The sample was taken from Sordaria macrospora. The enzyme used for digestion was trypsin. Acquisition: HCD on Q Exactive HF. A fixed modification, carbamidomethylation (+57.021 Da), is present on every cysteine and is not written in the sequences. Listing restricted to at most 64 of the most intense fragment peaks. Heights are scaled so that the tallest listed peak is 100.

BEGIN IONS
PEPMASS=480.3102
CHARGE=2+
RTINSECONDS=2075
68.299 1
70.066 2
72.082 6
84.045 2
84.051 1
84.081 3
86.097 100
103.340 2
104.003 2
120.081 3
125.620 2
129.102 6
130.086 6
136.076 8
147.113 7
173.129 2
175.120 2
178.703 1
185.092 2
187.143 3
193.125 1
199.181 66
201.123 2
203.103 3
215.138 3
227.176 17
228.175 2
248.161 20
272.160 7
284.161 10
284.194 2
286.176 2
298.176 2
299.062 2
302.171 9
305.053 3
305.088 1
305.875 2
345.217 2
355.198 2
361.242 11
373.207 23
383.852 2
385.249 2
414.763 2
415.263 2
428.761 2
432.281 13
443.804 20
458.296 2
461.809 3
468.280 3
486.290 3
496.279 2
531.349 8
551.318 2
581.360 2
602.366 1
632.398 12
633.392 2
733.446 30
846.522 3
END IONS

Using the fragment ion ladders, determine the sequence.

Neutral precursor mass: 958.606 Da, from m/z 480.3102 at charge 2+.

y ladder, starting at 19.018 for water plus a proton, read from the C-terminus:
y1 147.113: +128.095 = K
y2 248.161: +101.048 = T
y3 361.242: +113.081 = L/I
y4 432.281: +71.039 = A
y5 531.349: +99.068 = V
y6 632.398: +101.049 = T
y7 733.446: +101.048 = T
y8 846.522: +113.076 = L/I
How far from the last y ion to MH+? 113.09 = L/I

Match = LLTTVAITK, mass (calc.) = 958.606 Da. The masses do not tell L from I, so that choice is not read from the ladders.

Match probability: 0.99
Assignments: 147.113: y1 | 248.161: y2 | 361.242: y3 | 432.281: y4 | 531.349: y5 | 632.398: y6 | 733.446: y7 | 846.522: y8 | 227.176: b2 | 129.102: y1-H2O | 130.086: y1-NH3 | 414.763: y8-H2O++ | 581.360: b6-H2O | 199.181: a2 | 173.129: int TV-CO | 185.092: int TT-H2O | 187.143: int LT-CO | 201.123: int TV | 203.103: int TT | 215.138: int LT | 272.160: int TVA | 284.161: int TTV-H2O | 286.176: int AIT | 302.171: int TTV | 373.207: int TTVA | 72.082: imm V | 84.081: imm K-NH3 | 86.097: imm L/I | 415.263: y8-H2O++ iso1